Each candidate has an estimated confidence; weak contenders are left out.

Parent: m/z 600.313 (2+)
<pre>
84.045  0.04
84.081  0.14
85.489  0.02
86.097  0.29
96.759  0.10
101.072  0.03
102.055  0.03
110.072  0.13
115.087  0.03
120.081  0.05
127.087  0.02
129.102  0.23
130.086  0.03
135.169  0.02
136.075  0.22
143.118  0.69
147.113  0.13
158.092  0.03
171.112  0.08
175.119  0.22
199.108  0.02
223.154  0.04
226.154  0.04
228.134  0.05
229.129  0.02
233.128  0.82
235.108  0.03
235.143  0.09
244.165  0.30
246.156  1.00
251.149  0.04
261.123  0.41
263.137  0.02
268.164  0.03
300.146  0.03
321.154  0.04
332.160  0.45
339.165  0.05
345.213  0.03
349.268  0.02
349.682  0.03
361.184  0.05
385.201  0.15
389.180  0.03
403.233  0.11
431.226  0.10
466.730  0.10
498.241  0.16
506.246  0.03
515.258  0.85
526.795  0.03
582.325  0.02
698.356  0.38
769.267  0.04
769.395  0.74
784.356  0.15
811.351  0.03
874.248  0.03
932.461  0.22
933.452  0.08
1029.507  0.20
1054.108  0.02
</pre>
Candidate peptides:
- GIPYAVTHDAR (99%)
Mods: none; Calculated mass: 1198.6095 Da; Intensity explained: 79%; Precursor neutral mass: 1198.611 Da
Peaks accounted for: 86.097 = immonium L/I, 110.072 = immonium H, 136.075 = immonium Y, 143.118 = a2, 158.092 = y1-NH3, 171.112 = b2, 175.119 = y1, 229.129 = y2-NH3, 233.128 = int PY-CO, 235.108 = int YA, 246.156 = y2, 261.123 = int PY, 268.164 = b3, 300.146 = y5++, 332.160 = int PYA, 349.682 = y6++, 361.184 = y3, 385.201 = y7++, 403.233 = a4, 431.226 = b4, 466.730 = y8++, 498.241 = y4, 506.246 = y9-H2O++, 515.258 = y9++, 698.356 = y6, 769.395 = y7, 932.461 = y8, 1029.507 = y9

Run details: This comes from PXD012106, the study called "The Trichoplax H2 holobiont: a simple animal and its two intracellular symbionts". Taxon: Trichoplax sp. H2. Experimental condition: material: whole animals. Digestion of the proteins employed trypsin. Spectra from Q Exactive, fragmentation method HCD.